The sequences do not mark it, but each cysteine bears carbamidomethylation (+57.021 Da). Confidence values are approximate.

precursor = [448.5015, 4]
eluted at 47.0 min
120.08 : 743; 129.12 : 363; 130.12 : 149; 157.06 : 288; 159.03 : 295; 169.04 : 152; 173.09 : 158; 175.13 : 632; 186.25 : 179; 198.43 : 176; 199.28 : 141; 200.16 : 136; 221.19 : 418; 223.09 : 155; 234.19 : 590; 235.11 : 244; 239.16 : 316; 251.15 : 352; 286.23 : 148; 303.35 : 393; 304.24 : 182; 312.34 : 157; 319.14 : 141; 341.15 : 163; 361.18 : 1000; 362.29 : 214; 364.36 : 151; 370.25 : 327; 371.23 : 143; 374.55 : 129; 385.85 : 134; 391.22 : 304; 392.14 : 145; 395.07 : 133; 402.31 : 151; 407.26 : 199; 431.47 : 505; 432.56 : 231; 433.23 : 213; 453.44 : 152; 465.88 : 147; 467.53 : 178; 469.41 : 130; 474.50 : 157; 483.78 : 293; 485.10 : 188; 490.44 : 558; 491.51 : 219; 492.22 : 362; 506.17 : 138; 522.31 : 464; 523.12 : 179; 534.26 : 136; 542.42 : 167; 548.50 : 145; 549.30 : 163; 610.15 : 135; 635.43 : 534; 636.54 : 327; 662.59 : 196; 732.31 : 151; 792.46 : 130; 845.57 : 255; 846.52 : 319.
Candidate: GKALVNILHLQNEGER
Confidence: almost certain, 99%
Modifications: none; Error: -1.7 ppm; Explained intensity: 22%; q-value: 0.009; Observed mass: 1789.977 Da
Peak labels:
- 361.18: y3
- 175.13: y1
- 129.12: b3++
- 492.22: y8++
- 370.25: b4
- 239.16: b3-H2O
- 362.29: y3 M+1
- 732.31: y6
- 548.50: y9++
- 469.41: b5

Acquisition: Sample species: Methylorubrum extorquens PA1. Conditions of this sample: strain: PA1; material: bacterial cells. Digestion of the proteins employed trypsin. Run on Orbitrap Fusion, fragmented with HCD. Low-resolution MS/MS; allow 0.5 m/z on fragment masses.